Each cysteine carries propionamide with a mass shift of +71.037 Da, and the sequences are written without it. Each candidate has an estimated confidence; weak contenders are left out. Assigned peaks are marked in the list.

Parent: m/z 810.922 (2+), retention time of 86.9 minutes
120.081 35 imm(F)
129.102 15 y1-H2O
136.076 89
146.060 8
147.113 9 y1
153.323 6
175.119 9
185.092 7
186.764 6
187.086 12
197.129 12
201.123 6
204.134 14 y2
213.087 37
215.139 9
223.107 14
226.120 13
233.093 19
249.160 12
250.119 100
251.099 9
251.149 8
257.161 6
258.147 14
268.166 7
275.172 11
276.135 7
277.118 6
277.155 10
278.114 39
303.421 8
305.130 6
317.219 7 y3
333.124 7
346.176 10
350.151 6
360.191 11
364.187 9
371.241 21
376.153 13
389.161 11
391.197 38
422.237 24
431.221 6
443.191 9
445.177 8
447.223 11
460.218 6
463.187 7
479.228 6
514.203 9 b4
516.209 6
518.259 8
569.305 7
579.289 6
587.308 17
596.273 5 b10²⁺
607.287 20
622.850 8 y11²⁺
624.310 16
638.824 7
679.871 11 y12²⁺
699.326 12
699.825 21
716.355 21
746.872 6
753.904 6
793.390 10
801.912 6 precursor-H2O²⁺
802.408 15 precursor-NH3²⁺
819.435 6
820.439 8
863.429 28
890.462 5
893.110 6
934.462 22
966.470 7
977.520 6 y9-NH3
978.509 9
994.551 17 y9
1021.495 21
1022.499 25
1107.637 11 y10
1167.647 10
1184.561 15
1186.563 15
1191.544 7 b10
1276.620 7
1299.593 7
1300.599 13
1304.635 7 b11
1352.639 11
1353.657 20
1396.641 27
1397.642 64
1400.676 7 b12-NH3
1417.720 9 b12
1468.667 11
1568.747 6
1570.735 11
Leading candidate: DFNHINVELSLLGK plus a sodium ion in place of a proton (+21.982 Da), site not determined
Estimated confidence: 0.40
Could also be: other (0.60)
Measured neutral mass: 1619.829 Da

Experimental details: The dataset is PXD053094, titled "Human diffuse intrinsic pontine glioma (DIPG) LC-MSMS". Organism: Homo sapiens. The sample: material: anti-Flag immunoprecipitate from whole-cell lysate; extract: Flag affinity pull-down, SDS-PAGE gel bands. The protein sample was treated with trypsin for digestion. Instrument: Q Exactive HF; fragmentation: HCD.